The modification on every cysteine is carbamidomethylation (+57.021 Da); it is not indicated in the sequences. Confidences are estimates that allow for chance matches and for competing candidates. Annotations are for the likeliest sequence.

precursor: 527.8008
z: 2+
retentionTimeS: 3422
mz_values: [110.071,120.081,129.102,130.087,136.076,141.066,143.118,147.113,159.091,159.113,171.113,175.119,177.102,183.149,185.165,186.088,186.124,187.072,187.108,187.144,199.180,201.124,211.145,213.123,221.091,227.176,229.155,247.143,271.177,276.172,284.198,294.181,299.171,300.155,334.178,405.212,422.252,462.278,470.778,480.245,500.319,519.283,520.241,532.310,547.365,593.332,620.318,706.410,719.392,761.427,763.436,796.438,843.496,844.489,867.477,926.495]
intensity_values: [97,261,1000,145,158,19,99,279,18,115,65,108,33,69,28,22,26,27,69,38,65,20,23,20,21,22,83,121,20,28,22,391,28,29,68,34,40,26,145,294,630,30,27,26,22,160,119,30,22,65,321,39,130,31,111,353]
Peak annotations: F immonium 120.081; y1-H2O+ 129.102; y1-NH3+ 130.087; Y immonium 136.076; internal-GL-CO 143.118; y1+ 147.113; internal-GL 171.113; internal-GE 187.072; internal-LI-CO 199.180; internal-YG 221.091; internal-LI 227.176; y2-H2O+ 276.172; internal-GLI 284.198; y2+ 294.181; internal-IGE 300.155; internal-YGL 334.178; y3-H2O+ 405.212; b4+ 462.278; y4+ 480.245; precursor-NH3++ 519.283; y5+ 593.332; y6+ 706.410; b7+ 761.427; y7+ 763.436; y8+ 926.495
Candidate: KYGLIGEFK (prob. 0.99)
PTMs: none
Chemical formula: C51H79N11O13
Calculated monoisotopic mass: 1053.5859 Da
Error: +1.1 ppm
Explained intensity: 63%
Backbone bonds with an ion: 7 of 8
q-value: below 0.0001
Measured neutral mass: 1053.587 Da
Stretches of unproven order: G6-E7

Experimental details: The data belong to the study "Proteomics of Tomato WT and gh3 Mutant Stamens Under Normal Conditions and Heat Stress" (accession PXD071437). The origin of the sample is Solanum lycopersicum. Sample conditions: strain: Micro-Tom; material: stamens from 10 mm floral buds. Cleavage enzyme: trypsin. Spectra were acquired on Q Exactive.